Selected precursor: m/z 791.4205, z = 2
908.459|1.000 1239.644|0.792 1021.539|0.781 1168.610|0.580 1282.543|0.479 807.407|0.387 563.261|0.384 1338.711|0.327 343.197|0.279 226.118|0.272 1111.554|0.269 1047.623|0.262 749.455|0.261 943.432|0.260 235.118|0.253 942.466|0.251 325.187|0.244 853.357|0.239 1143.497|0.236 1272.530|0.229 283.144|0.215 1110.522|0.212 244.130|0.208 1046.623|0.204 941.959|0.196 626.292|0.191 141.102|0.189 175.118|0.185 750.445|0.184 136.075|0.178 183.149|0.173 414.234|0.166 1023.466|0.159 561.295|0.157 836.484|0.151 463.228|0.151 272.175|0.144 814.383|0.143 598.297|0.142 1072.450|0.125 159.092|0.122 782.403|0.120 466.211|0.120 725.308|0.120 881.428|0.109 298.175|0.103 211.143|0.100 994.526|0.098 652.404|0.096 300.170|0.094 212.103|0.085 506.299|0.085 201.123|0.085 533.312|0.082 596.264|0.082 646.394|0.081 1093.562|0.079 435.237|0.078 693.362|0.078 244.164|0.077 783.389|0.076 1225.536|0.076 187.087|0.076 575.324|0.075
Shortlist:
1) DKVAFITGGGSGIGFR | 0.99
Mods: none | Formula: C71H112N20O21 | Intensity explained: 41% | Bonds covered: 8 of 15 | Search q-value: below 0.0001 | Protein match: Peroxisomal 2,4-dienoyl-CoA reductase [(3E)-enoyl-CoA-producing] (DECR2, Q9NUI1) | Position in protein: 28-43 | Taxon: Homo sapiens | Neutral mass: 1580.826 Da
Peak assignments: 908.459 y10, 1239.644 y13, 1021.539 y11, 1168.610 y12, 807.407 y9, 1338.711 y14, 343.197 b3, 226.118 b2-18, 325.187 b3-18, 244.130 b2, 175.118 y1, 414.234 b4, 561.295 b5, 782.403 precursor-18^2, 693.362 y7

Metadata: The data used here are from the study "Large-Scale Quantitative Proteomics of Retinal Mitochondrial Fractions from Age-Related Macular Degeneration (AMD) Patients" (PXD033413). Sample from Homo sapiens. Experimental condition: material: retinal pigment epithelium, organelle-enriched fraction; clinical group: early AMD (Minnesota Grading System stage 2). Protease used: trypsin. Instrument of acquisition: Orbitrap Fusion Lumos.